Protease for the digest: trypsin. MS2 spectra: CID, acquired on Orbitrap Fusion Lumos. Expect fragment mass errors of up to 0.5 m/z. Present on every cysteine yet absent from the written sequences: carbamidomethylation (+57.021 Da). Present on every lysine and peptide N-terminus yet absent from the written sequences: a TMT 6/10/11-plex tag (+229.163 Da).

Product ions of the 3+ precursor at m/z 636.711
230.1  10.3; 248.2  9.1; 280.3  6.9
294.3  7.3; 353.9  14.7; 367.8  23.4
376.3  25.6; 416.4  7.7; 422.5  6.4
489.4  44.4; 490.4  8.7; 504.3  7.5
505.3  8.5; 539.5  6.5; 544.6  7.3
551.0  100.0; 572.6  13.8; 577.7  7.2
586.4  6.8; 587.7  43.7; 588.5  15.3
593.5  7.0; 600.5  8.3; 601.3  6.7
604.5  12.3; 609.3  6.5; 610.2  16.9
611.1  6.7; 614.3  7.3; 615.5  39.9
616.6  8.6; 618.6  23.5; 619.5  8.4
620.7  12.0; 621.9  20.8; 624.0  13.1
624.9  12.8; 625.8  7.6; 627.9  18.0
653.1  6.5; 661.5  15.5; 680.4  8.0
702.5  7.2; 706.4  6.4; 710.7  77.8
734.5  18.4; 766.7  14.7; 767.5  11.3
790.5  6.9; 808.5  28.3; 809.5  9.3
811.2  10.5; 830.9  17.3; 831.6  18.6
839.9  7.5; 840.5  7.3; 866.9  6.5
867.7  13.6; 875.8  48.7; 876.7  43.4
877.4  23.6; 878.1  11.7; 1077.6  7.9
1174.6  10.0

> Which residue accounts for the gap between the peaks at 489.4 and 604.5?
The spacing comes out at 115.1. That corresponds to aspartate (D), residue mass 115.0.

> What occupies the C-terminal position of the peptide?
The residue is lysine (K).

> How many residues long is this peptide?
11 residues.

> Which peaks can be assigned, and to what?
294.3 -> b1^2, 367.8 -> b2^2, 376.3 -> y1, 416.4 -> b3^2, 489.4 -> y2, 490.4 -> y2 M+1, 539.5 -> y8^2, 551.0 -> b6^2, 586.4 -> y3-18, 587.7 -> y9^2, 604.5 -> y3, 615.5 -> b7-18^2, 661.5 -> y4, 710.7 -> b9^2, 734.5 -> b2, 790.5 -> y5-18, 808.5 -> y5, 809.5 -> y5 M+1, 831.6 -> b3, 1077.6 -> y8, 1174.6 -> y9

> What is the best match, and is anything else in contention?
KFPPGDFGDIK (99%)

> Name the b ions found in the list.
b1, b2, b3, b6 and b9.

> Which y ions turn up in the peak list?
y1, y2, y3, y4, y5, y8 and y9.